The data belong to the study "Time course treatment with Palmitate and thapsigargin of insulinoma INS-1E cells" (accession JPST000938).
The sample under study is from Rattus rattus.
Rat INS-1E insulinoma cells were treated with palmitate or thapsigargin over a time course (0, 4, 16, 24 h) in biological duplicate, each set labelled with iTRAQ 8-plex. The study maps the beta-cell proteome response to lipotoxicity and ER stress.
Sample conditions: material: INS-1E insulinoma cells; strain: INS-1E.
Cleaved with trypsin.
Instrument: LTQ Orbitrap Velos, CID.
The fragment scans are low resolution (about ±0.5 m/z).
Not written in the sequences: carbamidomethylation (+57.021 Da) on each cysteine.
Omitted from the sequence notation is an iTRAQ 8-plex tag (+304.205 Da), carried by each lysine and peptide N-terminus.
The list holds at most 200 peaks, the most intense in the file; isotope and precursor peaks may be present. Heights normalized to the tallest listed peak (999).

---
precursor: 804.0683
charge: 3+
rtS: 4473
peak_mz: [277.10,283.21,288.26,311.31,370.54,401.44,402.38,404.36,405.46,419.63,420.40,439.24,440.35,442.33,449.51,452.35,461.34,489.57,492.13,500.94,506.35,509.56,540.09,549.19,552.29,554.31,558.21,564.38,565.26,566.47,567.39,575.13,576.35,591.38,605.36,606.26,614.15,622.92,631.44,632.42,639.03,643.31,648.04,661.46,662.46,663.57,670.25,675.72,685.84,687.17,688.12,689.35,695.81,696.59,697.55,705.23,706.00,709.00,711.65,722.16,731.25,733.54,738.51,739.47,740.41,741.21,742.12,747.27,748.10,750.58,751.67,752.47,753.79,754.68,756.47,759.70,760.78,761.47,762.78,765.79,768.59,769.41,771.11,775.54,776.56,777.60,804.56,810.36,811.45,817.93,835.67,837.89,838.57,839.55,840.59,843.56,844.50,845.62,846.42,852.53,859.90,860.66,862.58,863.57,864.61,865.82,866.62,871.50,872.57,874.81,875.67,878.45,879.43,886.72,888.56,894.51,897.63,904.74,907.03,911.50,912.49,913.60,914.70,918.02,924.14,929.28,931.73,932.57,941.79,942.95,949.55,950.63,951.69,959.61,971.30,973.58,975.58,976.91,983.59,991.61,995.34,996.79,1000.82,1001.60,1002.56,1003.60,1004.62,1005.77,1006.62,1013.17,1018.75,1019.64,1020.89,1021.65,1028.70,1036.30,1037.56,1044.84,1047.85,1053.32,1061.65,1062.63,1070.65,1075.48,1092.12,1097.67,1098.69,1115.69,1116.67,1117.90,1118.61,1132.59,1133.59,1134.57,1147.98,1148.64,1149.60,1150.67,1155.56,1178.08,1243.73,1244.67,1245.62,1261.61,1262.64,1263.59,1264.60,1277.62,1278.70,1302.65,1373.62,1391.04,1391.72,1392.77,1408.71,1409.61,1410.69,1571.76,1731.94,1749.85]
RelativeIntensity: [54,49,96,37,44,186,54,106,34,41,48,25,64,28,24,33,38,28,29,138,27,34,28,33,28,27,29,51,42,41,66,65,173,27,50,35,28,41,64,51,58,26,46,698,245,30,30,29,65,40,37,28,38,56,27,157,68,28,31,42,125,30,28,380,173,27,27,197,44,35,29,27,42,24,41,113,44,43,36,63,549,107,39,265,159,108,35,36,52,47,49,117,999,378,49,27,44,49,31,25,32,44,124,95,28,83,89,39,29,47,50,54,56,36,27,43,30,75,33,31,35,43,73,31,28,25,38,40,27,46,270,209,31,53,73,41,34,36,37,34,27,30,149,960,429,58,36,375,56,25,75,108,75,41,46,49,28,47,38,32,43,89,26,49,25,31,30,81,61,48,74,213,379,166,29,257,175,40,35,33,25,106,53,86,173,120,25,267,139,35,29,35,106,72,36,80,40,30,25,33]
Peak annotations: none
Shortlist: no confident match
Observed mass: 2409.183 Da